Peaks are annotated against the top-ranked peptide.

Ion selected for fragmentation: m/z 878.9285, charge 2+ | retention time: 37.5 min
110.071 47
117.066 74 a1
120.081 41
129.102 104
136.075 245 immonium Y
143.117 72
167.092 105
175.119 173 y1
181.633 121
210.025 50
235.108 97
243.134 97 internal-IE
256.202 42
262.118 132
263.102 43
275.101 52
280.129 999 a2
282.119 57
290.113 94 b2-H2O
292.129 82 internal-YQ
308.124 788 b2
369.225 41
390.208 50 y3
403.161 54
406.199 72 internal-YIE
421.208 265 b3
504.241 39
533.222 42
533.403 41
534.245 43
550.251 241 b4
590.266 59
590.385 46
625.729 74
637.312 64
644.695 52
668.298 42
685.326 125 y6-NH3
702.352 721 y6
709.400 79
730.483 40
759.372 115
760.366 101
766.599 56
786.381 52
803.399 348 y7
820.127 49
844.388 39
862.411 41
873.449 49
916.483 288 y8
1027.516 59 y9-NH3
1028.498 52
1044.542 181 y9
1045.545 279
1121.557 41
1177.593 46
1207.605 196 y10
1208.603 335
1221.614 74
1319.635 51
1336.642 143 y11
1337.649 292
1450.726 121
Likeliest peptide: (cam)-SYIEYQLTPTNTNR (prob. 70%)
Precursor neutral mass: 1755.842 Da

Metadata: Biological source: Mus musculus. Recorded for this sample: material: keratinocytes; genotype: Cre-inducible TurboID-MAP3K1 transgenic. Protein digestion was performed with trypsin. Tandem mass spectra were obtained on Orbitrap Eclipse by means of HCD fragmentation.